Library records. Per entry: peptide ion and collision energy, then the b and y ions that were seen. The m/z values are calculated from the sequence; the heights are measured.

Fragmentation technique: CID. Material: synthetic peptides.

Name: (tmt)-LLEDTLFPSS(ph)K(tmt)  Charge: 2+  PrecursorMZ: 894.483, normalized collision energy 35
343.254 10 b1
376.276 25 y1
456.338 9 b2
543.274 3 y2
585.381 15 b3
602.297 2 y8^2
630.306 12 y3
700.408 64 b4
723.360 1 y10^2
727.359 46 y4
801.456 96 b5
874.427 13 y5
914.540 43 b6
987.511 4 y6
1061.608 100 b7
1088.559 22 y7
1158.661 3 b8
1203.586 5 y8
1245.693 2 b9
1332.629 2 y9
1412.691 1 b10
1445.713 3 y10

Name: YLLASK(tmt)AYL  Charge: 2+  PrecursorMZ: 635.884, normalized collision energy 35
277.155 6 b2
295.165 8 y2
366.202 4 y3
390.239 5 b3
405.750 1 y5^2
441.268 2 y6^2
453.287 6 b6^2
461.276 6 b4
488.805 19 b7^2
497.810 23 y7^2
548.308 8 b5
554.352 4 y8^2
570.337 100 b8^2
723.460 6 y4
810.492 15 y5
881.529 11 y6
905.566 11 b6
976.603 15 b7
994.613 7 y7

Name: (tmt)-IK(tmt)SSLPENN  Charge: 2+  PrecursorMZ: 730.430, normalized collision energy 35
247.104 5 y2
343.254 6 b1
376.146 2 y3
437.792 23 b4^2
473.199 40 y4
494.334 59 b5^2
542.860 9 b6^2
559.306 2 y8^2
586.283 6 y5
607.381 39 b7^2
664.403 100 b8^2
673.315 26 y6
700.512 38 b2
760.347 1 y7
787.544 4 b3
874.576 12 b4
987.660 90 b5
1084.713 2 b6
1117.605 6 y8
1213.756 9 b7

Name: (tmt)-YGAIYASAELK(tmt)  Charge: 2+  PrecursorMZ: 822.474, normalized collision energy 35
376.276 36 y1
393.234 19 b1
450.255 28 b2
489.360 50 y2
521.292 76 b3
618.402 26 y3
626.361 2 y10^2
634.376 80 b4
689.440 25 y4
776.472 62 y5
797.440 53 b5
847.509 54 y6
868.477 41 b6
955.509 15 b7
1010.572 100 y7
1026.546 12 b8
1123.656 36 y8
1155.588 61 b9
1194.693 10 y9
1251.715 36 y10
1268.672 22 b10

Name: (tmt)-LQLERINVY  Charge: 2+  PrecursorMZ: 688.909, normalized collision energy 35
281.150 2 y2
343.254 15 b1
435.274 18 b5^2
471.313 18 b2
491.816 4 b6^2
508.277 2 y4
548.837 57 b7^2
584.397 100 b3
598.372 56 b8^2
664.378 23 y5
713.440 27 b4
793.420 8 y6
869.541 3 b5
906.504 13 y7
982.625 3 b6
1034.563 28 y8
1096.668 5 b7
1195.736 2 b8

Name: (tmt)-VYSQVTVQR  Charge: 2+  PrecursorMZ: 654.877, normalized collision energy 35
252.150 2 y4^2
301.685 24 y5^2
303.178 4 y2
329.239 41 b1
402.246 5 y3
492.302 24 b2
503.294 13 y4
579.334 12 b3
602.362 10 y5
707.393 36 b4
730.421 10 y6
806.461 37 b5
817.453 36 y7
907.509 33 b6
980.516 100 y8
1006.577 18 b7
1134.636 24 b8

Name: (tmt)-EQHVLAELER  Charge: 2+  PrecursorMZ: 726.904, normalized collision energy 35
304.162 3 y2
359.213 46 b1
365.708 3 y6^2
417.246 55 y3
418.745 22 b5^2
454.264 21 b6^2
483.772 1 y8^2
487.271 48 b2
518.785 72 b7^2
546.288 11 y4
547.801 3 y9^2
575.327 15 b8^2
617.325 30 y5
624.330 100 b3
639.848 21 b9^2
730.409 8 y6
829.478 39 y7
836.483 46 b5
907.520 40 b6
966.537 57 y8
1036.562 74 b7
1094.595 51 y9
1149.646 18 b8
1278.689 73 b9

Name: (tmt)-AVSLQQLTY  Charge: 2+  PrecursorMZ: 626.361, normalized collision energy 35
283.129 50 y2
396.213 10 y3
400.276 40 b2
524.271 20 y4
600.392 20 b4
728.450 30 b5
856.509 40 b6
969.593 100 b7